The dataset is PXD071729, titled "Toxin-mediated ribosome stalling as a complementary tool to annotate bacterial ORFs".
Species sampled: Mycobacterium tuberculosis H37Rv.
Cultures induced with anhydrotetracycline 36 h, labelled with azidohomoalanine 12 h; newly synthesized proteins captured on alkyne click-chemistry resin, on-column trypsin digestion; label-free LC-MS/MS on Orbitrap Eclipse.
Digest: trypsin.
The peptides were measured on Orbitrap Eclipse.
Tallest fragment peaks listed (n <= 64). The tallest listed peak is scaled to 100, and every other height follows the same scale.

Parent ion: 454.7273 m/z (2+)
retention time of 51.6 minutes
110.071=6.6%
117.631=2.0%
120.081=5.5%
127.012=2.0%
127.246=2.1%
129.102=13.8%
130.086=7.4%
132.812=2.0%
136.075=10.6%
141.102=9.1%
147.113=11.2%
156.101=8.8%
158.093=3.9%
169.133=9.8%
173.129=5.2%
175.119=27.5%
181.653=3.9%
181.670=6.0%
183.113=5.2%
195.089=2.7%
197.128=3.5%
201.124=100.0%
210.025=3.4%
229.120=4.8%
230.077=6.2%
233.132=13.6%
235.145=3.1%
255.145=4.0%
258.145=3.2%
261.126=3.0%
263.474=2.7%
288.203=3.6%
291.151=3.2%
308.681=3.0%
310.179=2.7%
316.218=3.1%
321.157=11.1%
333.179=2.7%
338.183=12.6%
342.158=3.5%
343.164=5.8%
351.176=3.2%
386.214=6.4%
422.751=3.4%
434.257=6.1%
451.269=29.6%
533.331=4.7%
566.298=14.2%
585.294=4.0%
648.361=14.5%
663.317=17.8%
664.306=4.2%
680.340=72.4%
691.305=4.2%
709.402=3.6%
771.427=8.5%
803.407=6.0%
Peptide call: DLNDLYR [likely]; alternatively DINDIYR [unlikely]
I/L variants: identical fragment masses.
Precursor neutral mass: 907.440 Da
Matched peaks for the first candidate: 201.12 a2, 680.34 y5, 451.27 y3, 175.12 y1, 663.32 y5-NH3, 566.30 y4, 338.18 y2, 321.16 y2-NH3, 136.08 Imm-Y, 230.08 ND internal, 343.16 b3, 229.12 b2, 158.09 y1-NH3